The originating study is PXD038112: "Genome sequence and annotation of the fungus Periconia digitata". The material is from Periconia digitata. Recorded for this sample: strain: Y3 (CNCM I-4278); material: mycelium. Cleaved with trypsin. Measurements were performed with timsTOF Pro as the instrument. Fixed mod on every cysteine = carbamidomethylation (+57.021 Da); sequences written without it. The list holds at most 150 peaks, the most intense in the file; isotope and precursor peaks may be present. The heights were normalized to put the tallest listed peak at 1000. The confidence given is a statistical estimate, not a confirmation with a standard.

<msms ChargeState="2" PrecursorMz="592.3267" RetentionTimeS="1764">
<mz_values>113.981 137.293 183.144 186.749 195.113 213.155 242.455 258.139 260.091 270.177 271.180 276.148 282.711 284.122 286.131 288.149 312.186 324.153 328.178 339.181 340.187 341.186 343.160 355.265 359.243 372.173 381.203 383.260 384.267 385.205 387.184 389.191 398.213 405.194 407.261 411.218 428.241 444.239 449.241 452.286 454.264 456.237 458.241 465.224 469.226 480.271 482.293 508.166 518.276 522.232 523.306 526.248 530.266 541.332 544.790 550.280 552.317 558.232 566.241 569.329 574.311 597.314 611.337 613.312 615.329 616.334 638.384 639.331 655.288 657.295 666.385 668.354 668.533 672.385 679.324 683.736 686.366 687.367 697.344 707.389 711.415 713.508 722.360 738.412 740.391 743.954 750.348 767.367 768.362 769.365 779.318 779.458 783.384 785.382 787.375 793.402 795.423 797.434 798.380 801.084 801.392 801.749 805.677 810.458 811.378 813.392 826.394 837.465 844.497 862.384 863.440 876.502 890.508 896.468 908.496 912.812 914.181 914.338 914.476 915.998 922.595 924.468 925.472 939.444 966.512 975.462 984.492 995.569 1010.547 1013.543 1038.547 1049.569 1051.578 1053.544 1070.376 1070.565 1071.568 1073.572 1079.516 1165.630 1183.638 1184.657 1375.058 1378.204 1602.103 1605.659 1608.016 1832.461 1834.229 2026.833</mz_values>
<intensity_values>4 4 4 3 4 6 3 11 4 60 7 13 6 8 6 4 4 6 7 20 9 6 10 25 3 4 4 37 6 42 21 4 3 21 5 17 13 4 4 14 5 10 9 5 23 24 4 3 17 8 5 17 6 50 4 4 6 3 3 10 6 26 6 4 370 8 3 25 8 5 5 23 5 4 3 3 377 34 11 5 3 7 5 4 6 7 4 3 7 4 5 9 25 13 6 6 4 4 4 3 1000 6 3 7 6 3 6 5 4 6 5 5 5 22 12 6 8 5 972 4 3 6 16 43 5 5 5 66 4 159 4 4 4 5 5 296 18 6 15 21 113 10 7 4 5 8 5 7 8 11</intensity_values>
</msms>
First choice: LGVLDAPLEEK
Match confidence: 0.99
Molecular formula: C53H90N12O18 | Calculated monoisotopic mass: 1182.6496 Da | Error: -9.1 ppm | Matched intensity: 80% | Bond coverage: 9 of 10 | Protein's organism: Periconia digitata | Residues whose order the peaks leave open: E10-K11
Explained peaks:
ion	m/z
y(3)	405.194
y(4)	518.276
y(5)	615.329
y(6)	686.366
y(7)	801.392
y(8)	914.476
y(9)	1013.543
y(10)	1070.565
b(3)	270.177
b(4)	383.260
b(6)	569.329
b(8)	779.458
b(9)	908.496
y(2)-18	258.139
y(3)-18	387.184
y(5)-18	597.314
y(6)-18	668.354
y(7)-18	783.384
y(8)-18	896.468
y(10)-17	1053.544
a(4)	355.265
a(6)	541.332
int. DAP	284.122
int. LEE	372.173
int. GVLD	385.205
int. APLE	411.218
int. PLEE	469.226
b(3) M+1	271.180
b(4) M+1	384.267
y(5) M+1	616.334
y(6) M+1	687.367
y(10) M+1	1071.568